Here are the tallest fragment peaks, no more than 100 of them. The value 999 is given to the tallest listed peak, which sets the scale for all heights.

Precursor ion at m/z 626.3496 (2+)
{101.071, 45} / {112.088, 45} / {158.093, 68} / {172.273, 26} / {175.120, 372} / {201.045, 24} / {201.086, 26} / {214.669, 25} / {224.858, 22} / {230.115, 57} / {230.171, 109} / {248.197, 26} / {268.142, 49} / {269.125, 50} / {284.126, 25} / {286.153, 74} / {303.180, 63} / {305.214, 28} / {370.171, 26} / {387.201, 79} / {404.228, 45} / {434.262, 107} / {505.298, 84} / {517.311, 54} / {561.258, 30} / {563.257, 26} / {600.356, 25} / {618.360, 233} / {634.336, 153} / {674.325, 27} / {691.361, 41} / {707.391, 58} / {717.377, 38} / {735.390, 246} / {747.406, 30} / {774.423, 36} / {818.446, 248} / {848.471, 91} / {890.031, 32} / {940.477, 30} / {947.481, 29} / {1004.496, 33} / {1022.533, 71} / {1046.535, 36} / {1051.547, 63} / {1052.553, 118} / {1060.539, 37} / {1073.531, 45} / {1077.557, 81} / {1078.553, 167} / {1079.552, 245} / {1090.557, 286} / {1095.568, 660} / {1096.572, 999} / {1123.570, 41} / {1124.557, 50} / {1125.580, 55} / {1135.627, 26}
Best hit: (+304.21)-EAETLTQR
Match probability: 0.99
Monoisotopic mass: 1250.6791 Da
Precursor error: +4.4 ppm
Matched intensity: 38%
Measured neutral mass: 1250.685 Da
Stretches of unproven order: none
Peaks accounted for:
| m/z | ion |
|---|---|
| 175.120 | y1 |
| 303.180 | y2 |
| 404.228 | y3 |
| 517.311 | y4 |
| 618.360 | y5 |
| 747.406 | y6 |
| 818.446 | y7 |
| 434.262 | b1 |
| 505.298 | b2 |
| 634.336 | b3 |
| 735.390 | b4 |
| 848.471 | b5 |
| 158.093 | y1-NH3 |
| 286.153 | y2-NH3 |
| 387.201 | y3-NH3 |
| 600.356 | y5-H2O |
| 717.377 | b4-H2O |
| 1060.539 | b7-NH3 |
| 707.391 | a4 |
| 101.071 | Q immonium |
| 112.088 | R-NH3 immonium |
| 305.214 | tag ion |

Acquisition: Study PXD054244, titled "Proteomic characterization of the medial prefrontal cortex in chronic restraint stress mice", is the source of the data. Sampled organism(s): Mus musculus. Sample details: material: medial prefrontal cortex. Digestion enzyme: trypsin. The data come from Orbitrap Fusion Lumos.